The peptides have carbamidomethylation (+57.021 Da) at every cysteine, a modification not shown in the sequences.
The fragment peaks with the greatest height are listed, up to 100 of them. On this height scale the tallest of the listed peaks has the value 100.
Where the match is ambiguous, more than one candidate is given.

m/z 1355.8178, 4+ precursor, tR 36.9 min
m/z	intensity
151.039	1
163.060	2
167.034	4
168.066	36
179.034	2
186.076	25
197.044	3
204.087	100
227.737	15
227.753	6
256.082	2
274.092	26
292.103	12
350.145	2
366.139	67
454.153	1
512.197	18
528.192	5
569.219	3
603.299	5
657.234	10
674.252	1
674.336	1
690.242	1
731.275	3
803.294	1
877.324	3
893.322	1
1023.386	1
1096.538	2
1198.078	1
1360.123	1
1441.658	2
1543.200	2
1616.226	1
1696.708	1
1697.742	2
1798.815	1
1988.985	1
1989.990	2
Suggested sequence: not identified

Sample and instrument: Digestion enzyme: trypsin. Fragmentation = HCD.